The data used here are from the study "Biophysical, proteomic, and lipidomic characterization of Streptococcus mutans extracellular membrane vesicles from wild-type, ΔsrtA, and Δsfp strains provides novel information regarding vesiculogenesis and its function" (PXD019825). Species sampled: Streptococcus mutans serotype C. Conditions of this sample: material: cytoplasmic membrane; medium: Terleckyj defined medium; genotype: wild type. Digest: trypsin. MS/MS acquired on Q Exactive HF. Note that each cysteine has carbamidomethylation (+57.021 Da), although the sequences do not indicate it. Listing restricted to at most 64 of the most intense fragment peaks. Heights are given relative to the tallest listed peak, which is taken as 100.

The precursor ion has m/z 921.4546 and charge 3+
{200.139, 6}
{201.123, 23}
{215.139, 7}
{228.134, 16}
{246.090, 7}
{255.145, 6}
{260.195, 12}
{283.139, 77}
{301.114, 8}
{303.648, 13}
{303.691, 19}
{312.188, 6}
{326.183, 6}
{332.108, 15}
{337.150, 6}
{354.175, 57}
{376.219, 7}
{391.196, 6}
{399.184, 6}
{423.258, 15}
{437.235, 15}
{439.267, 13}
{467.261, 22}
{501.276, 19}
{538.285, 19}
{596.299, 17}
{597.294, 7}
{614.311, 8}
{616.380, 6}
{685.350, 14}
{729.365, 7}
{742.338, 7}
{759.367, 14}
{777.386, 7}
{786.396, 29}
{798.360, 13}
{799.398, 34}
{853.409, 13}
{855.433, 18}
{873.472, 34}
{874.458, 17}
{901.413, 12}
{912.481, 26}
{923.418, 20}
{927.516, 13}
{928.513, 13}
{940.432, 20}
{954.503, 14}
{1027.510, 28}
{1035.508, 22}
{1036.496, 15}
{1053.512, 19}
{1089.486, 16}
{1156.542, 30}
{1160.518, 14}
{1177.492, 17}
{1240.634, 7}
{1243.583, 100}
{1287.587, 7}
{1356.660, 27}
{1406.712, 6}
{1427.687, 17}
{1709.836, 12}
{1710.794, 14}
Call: TVGENIYYIPGQAISEDINFDYIK
How sure: confident, 99%
Also possible: none in contention
Calculated mass: 2761.3487 Da
Bonds covered: 16 of 23
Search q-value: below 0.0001
Source protein: Phosphoribosylformylglycinamidine synthase, (FGAM synthase) (purL, Q8DWL5)
Location: 817-840
Species: Streptococcus mutans
Fragment ions:
{200.139, 6} [internal NI-CO]
{201.123, 23} [b2]
{215.139, 7} [unassigned]
{228.134, 16} [internal NI]
{246.090, 7} [unassigned]
{255.145, 6} [unassigned]
{260.195, 12} [y2]
{283.139, 77} [internal PGQ]
{301.114, 8} [internal GEN]
{303.648, 13} [unassigned]
{303.691, 19} [unassigned]
{312.188, 6} [unassigned]
{326.183, 6} [unassigned]
{332.108, 15} [internal SED]
{337.150, 6} [unassigned]
{354.175, 57} [internal PGQA]
{376.219, 7} [unassigned]
{391.196, 6} [y6-H2O^2]
{399.184, 6} [unassigned]
{423.258, 15} [y3]
{437.235, 15} [unassigned]
{439.267, 13} [unassigned]
{467.261, 22} [internal PGQAI]
{501.276, 19} [unassigned]
{538.285, 19} [y4]
{596.299, 17} [b6-H2O]
{597.294, 7} [b6-NH3]
{614.311, 8} [b6]
{616.380, 6} [unassigned]
{685.350, 14} [y5]
{729.365, 7} [unassigned]
{742.338, 7} [unassigned]
{759.367, 14} [b7-H2O]
{777.386, 7} [b7]
{786.396, 29} [unassigned]
{798.360, 13} [unassigned]
{799.398, 34} [y6]
{853.409, 13} [unassigned]
{855.433, 18} [y15^2]
{873.472, 34} [unassigned]
{874.458, 17} [unassigned]
{901.413, 12} [unassigned]
{912.481, 26} [y7]
{923.418, 20} [b8-NH3]
{927.516, 13} [unassigned]
{928.513, 13} [unassigned]
{940.432, 20} [b8]
{954.503, 14} [unassigned]
{1027.510, 28} [y8]
{1035.508, 22} [b9-H2O]
{1036.496, 15} [b9-NH3]
{1053.512, 19} [b9]
{1089.486, 16} [unassigned]
{1156.542, 30} [y9]
{1160.518, 14} [unassigned]
{1177.492, 17} [unassigned]
{1240.634, 7} [unassigned]
{1243.583, 100} [y10]
{1287.587, 7} [unassigned]
{1356.660, 27} [y11]
{1406.712, 6} [b13]
{1427.687, 17} [y12]
{1709.836, 12} [y15]
{1710.794, 14} [unassigned]